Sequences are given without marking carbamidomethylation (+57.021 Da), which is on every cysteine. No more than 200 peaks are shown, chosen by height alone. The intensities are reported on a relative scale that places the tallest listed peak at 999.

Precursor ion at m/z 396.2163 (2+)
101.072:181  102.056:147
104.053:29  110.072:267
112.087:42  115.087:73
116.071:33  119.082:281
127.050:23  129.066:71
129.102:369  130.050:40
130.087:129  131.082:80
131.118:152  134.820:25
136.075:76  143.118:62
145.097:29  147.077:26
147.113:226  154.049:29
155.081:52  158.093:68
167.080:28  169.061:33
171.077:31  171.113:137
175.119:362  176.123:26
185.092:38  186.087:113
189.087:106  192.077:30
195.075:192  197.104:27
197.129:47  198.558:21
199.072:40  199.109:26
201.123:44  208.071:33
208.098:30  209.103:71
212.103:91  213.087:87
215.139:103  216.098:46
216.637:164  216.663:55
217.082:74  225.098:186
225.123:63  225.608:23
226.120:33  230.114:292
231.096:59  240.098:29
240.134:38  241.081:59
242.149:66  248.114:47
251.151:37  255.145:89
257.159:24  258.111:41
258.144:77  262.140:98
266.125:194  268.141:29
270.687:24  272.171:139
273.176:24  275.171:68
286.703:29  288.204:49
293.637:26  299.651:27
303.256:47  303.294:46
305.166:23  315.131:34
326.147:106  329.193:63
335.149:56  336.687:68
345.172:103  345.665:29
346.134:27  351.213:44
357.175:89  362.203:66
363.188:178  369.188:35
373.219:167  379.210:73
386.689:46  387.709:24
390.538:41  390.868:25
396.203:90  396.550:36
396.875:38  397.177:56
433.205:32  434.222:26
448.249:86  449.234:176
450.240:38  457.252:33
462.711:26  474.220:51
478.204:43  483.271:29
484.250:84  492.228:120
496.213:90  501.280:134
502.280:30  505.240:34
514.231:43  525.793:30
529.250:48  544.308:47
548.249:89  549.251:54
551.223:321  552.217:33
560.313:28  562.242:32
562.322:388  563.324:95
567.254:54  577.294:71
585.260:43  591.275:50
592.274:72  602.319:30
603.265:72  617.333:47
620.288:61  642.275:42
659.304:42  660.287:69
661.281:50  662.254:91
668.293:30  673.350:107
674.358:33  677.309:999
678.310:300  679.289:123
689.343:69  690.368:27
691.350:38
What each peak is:
147.113  y1 +K
275.171  y2 +Q
362.203  y3 +S
449.234  y4 +S
225.123  y4 2+
562.322  y5 +L
690.368  y6 +Q
230.114  b2 +TQ
129.102  y1-H2O
130.087  y1-NH3
257.159  y2-H2O
258.144  y2-NH3
345.172  y3-NH3
544.308  y5-H2O
673.350  y6-NH3
336.687  y6-H2O 2+
212.103  b2-H2O
213.087  b2-NH3
387.709  precursor-NH3 2+
101.072  imm. Q
450.240  y4 isotope
563.324  y5 isotope
674.358  y6-NH3 isotope
Top candidate: TQLSSQK
ID confidence: secure, 99%
Lower-ranked matches: -
Chemical formula: C32H58N10O13; Calculated monoisotopic mass: 790.4185 Da; Mass error: -0.5 ppm; Bond coverage: 6 of 6; Source protein: V-type proton ATPase subunit H (ATP6V1H, Q9UI12); Taxon: Homo sapiens; Order not fixed by the main ion series: none

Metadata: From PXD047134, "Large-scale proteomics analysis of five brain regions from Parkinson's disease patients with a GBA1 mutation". Taxonomy: Homo sapiens. Conditions of this sample: material: brain tissue; clinical group: idiopathic Parkinson's disease. The digestion used trypsin. Recorded with HCD fragmentation (instrument: Q Exactive HF).